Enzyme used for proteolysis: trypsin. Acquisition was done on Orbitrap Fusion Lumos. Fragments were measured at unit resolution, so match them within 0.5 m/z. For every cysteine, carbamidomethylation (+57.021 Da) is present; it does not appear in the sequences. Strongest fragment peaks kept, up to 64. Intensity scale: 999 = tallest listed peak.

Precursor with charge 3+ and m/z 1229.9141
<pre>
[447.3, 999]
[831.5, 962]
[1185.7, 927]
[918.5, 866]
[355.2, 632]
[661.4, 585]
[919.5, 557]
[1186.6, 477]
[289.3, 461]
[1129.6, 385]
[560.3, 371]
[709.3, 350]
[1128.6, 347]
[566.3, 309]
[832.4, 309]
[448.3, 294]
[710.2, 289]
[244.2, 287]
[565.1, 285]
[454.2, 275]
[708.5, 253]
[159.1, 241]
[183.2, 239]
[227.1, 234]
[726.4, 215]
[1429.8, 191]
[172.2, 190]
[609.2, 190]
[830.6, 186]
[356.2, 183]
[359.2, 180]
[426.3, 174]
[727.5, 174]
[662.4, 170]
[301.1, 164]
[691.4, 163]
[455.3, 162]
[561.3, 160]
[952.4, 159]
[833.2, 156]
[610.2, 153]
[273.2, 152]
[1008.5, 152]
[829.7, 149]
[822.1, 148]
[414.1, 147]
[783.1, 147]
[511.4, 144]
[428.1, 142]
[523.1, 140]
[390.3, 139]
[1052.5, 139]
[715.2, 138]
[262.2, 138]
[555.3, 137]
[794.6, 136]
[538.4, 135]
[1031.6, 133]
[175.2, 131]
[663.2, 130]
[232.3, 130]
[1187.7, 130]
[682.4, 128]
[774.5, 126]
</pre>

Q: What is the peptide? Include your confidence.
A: GNTPEQVPEHMASLWGDYTFNQGPLSGLTLGTGGR
Certainty: 99%

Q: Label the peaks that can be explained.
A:
* 159.1 = imm W
* 172.2 = b2
* 175.2 = y1
* 232.3 = y2
* 273.2 = b3
* 289.3 = y3
* 390.3 = y4
* 447.3 = y5
* 448.3 = y5 isotope
* 560.3 = y6
* 561.3 = y6 isotope
* 565.1 = y12²⁺
* 609.2 = b6-H2O
* 661.4 = y7
* 662.4 = y7 isotope
* 709.3 = b7-NH3
* 726.4 = b7
* 774.5 = y8
* 831.5 = y9
* 832.4 = y9 isotope
* 918.5 = y10
* 919.5 = y10 isotope
* 952.4 = b9
* 1031.6 = y11
* 1128.6 = y12
* 1185.7 = y13
* 1186.6 = y13 isotope

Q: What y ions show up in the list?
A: y1, y2, y3, y4, y5, y6, y7, y8, y9, y10, y11, y12 and y13.

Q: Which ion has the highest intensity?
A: Ion: y5. m/z: 447.3. Corresponds to the last 5 residues (GTGGR), charge 1+.